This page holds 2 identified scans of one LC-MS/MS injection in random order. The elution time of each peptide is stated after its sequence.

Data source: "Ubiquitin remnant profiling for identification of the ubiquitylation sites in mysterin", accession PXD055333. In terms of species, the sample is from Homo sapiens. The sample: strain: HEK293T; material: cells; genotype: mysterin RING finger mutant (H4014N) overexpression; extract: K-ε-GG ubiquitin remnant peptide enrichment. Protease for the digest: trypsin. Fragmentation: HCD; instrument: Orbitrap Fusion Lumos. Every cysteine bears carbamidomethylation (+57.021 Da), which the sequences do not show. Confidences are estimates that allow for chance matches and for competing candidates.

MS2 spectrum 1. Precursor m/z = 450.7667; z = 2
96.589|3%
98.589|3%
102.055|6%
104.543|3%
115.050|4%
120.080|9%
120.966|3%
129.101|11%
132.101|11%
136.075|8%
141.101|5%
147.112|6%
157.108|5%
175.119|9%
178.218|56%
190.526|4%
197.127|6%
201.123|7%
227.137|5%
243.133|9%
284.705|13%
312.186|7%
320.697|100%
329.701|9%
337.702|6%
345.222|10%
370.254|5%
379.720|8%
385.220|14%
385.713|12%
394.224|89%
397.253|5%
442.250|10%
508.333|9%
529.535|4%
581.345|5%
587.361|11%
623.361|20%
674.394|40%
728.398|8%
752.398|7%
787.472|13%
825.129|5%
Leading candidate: (ac)-ALSK(gg)GLR
Reliability: almost certain, 99%
Identified fragments:
- y1, 175.119
- y3, 345.222
- y4, 587.361
- y5, 674.394
- y5++, 337.702
- y6, 787.472
- b2, 227.137
- y1-H2O, 157.108
- precursor-NH3++, 442.250
RT: 46.8 min

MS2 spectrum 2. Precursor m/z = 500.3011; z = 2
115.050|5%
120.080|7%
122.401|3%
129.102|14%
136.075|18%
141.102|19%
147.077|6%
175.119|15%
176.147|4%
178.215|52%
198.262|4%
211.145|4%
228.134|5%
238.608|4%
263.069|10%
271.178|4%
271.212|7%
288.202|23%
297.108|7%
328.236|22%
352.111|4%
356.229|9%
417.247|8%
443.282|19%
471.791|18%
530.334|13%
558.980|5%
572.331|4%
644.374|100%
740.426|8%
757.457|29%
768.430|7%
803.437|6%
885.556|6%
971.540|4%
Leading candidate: K(gg)INLELR
Reliability: almost certain, 99%
Identified fragments:
- y1, 175.119
- y2, 288.202
- y3, 417.247
- y4, 530.334
- y5, 644.374
- y6, 757.457
- b2, 356.229
- y2-NH3, 271.178
- y6-NH3, 740.426
- a2, 328.236
- int. IN, 228.134
RT: 47.9 min